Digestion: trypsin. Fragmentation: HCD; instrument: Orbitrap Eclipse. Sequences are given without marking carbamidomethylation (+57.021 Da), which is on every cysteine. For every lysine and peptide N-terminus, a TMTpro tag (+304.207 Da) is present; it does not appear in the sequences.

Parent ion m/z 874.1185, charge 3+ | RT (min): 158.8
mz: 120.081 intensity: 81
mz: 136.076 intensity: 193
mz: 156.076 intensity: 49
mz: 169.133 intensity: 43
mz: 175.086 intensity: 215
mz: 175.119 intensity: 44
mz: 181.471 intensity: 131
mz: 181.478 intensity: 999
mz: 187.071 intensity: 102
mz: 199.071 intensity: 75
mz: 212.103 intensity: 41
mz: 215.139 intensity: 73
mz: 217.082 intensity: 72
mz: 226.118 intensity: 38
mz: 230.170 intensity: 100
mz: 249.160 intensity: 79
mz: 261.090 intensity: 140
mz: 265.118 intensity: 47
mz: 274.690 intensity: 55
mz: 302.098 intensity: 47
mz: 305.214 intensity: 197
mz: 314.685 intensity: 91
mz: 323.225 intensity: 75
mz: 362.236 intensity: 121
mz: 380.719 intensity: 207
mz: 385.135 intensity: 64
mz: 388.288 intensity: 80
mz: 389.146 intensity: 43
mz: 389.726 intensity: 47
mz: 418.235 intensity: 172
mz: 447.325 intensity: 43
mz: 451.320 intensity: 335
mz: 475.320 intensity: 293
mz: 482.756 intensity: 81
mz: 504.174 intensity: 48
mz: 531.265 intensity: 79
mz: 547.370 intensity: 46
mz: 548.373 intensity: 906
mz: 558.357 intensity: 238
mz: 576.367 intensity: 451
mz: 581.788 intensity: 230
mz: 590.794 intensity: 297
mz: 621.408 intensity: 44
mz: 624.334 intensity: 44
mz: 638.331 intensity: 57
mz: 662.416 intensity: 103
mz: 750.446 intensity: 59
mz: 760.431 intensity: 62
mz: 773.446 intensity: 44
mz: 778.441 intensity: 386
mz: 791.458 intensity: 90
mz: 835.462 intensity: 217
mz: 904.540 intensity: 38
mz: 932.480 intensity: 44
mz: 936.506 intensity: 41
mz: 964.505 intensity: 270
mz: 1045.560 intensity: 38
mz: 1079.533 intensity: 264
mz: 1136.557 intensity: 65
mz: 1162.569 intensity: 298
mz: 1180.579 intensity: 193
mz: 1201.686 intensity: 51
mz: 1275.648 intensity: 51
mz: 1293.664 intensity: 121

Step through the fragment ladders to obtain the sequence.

The neutral mass is 2619.334 Da for the 3+ precursor at m/z 874.1185.

Here is the y series, read from the C-terminus and starting from water plus a proton (19.018):
y1 451.320: +432.302 = K(+304.21)
y2 548.373: +97.053 = P
y3 662.416: +114.043 = N
y4 791.458: +129.042 = E
y5 904.540: +113.082 = L/I
MH+ minus the last y ion: 1715.80 = an unresolved gap

b ladder (N-terminus first), start = proton (1.007):
b1 362.236: +361.229 = G with the terminal +304.21
b2 475.320: +113.084 = L/I
b3 576.367: +101.047 = T
b? 778.441: +202.074 = a gap (could be A + M, or D + S, in either order)
b? 835.462: +57.021 = G
b? 964.505: +129.043 = E
b? 1079.533: +115.028 = D
b? 1180.579: +101.046 = T
b? 1293.664: +113.085 = L/I

Between the cleavages of b 1293.664 and y 904.540, by the precursor mass: 423.14 = an unresolved gap

Putting the steps together: GLT<202.074>GEDTL<423.14>LENPK. This is not a full sequence. Read L as L or I.

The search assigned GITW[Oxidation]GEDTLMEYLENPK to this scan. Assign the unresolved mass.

The gap of 202.074 is W[Oxidation], calculated 202.074.
The gap of 423.14 is MEY, calculated 423.146.
Calculated mass 2619.339 Da; observed 2619.334 Da.

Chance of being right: 90%
Interpreted peaks: {"451.320": "y1", "548.373": "y2", "274.690": "y2 2+", "662.416": "y3", "791.458": "y4", "904.540": "y5", "362.236": "b1", "475.320": "b2", "576.367": "b3", "778.441": "b4", "835.462": "b5", "964.505": "b6", "1079.533": "b7", "1180.579": "b8", "1293.664": "b9", "773.446": "y4-H2O", "558.357": "b3-H2O", "760.431": "b4-H2O", "1162.569": "b8-H2O", "1275.648": "b9-H2O", "447.325": "a2", "750.446": "a4", "936.506": "a6", "187.071": "GE internal", "199.071": "DT-H2O internal", "212.103": "NP internal", "215.139": "IT internal", "217.082": "DT internal", "261.090": "ME internal", "302.098": "GED internal", "389.146": "W[Oxidation]GE internal", "504.174": "W[Oxidation]GED internal", "136.076": "immonium Y", "305.214": "intact tag"}